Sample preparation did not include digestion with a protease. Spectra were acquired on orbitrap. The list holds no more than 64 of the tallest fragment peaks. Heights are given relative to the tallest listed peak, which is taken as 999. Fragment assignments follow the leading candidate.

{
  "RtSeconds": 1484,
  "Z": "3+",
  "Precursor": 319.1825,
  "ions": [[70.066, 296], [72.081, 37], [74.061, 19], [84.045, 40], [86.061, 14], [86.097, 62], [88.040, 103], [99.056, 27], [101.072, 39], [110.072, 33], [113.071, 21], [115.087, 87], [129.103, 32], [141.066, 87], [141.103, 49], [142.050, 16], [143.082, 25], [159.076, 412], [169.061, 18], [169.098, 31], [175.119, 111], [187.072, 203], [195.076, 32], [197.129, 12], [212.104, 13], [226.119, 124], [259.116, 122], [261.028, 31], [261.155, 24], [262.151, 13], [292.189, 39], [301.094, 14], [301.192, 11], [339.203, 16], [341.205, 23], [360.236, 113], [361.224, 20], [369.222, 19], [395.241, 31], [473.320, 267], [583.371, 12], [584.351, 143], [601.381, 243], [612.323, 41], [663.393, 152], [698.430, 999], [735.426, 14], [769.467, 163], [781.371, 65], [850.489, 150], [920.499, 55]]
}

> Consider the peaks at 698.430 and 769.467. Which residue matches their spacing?
Spacing 71.037 -> alanine (A), residue mass 71.037.

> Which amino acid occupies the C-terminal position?
Arginine (R).

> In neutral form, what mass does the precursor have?
954.526 Da, calculated as (m/z − 1.00728) × 3.

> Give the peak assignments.
698.430 is y6; 159.076 is a2; 70.066 is P immonium; 473.320 is y4; 601.381 is y5; 187.072 is b2; 769.467 is y7; 584.351 is y5-NH3; 226.119 is int PQ; 360.236 is y3; 175.119 is y1; 88.040 is a1; 115.087 is int AA-CO; 86.097 is L/I immonium; 141.103 is int AP-CO; 84.045 is Q-NH3 immonium; 101.072 is Q immonium; 169.098 is int AP; 143.082 is int AA; 341.205 is y6-NH3^2+; 169.061 is b2-H2O; 339.203 is int PQL; 301.192 is y5^2+

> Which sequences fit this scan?
DAAPQLGKR
Reliability: high

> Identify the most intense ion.
For m/z 698.430, the assignment is y6: the last 6 residues (PQLGKR), charge 1+.